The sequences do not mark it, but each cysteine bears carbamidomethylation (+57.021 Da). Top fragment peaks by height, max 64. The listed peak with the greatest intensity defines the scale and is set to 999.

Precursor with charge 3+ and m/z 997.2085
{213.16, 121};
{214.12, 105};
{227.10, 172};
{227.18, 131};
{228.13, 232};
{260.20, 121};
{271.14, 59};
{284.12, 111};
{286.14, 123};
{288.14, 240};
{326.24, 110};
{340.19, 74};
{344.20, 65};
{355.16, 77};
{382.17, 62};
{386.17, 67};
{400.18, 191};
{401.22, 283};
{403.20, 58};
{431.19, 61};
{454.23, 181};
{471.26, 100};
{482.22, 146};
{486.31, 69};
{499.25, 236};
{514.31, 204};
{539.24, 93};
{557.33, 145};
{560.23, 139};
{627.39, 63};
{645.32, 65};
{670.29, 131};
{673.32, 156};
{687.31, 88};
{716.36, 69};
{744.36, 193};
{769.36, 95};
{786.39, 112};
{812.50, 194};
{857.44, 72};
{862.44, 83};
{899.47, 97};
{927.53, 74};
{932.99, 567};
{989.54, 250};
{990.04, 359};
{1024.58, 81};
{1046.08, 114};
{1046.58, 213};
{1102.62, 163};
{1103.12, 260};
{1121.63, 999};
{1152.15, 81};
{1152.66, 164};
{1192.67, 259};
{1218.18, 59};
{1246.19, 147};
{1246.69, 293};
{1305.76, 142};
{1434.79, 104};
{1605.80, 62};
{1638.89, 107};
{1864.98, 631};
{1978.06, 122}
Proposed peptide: GDLNVGMVLILPEGFELAPPDRVPAEIK 99%
Modifications: none; Elemental formula: C136H221N33O40S; Calculated monoisotopic mass: 2988.5994 Da; Share of listed intensity explained: 87%; Protein: Cytochrome f (petA, P23577); Position in protein: 98-125; Measured neutral mass: 2988.604 Da
Assignments: 260.20 y2; 557.33 y5; 812.50 y7; 927.53 y8; 1024.58 y9; 1121.63 y10; 1192.67 y11; 1305.76 y12; 1434.79 y13; 1638.89 y15; 1864.98 y17; 932.99 y17++; 1978.06 y18; 989.54 y18++; 1046.08 y19++; 1102.62 y20++; 1152.15 y21++; 1246.19 y23++; 286.14 b3; 400.18 b4; 499.25 b5; 687.31 b7; 786.39 b8; 899.47 b9; 382.17 b4-H2O; 482.22 b5-NH3; 539.24 b6-NH3; 670.29 b7-NH3; 769.36 b8-NH3; 471.26 a5; 213.16 internal VL; 214.12 internal NV; 227.10 internal PE; 227.18 internal LI; 228.13 internal LN; 271.14 internal NVG; 284.12 internal PEG; 288.14 internal VGM; 326.24 internal VLI; 340.19 internal LPE; 344.20 internal MVL; 401.22 internal GMVL; 431.19 internal PEGF; 560.23 internal PEGFE; 673.32 internal PEGFEL; 990.04 y18++ iso1; 1046.58 y19++ iso1; 1103.12 y20++ iso1; 1152.66 y21++ iso1; 1246.69 y23++ iso1

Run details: The sample analysed here came from Chlamydomonas reinhardtii. Mildly lysed cells crosslinked with DMTMM, thylakoids purified and separated by BN-PAGE; LHL4 bands excised, re-crosslinked, in-gel digested; 180 min LC gradient, Orbitrap Exploris 480, stepped HCD, charge 3-8. Proteolytic enzyme: trypsin. The experiment used Orbitrap Exploris 480 as its mass spectrometer.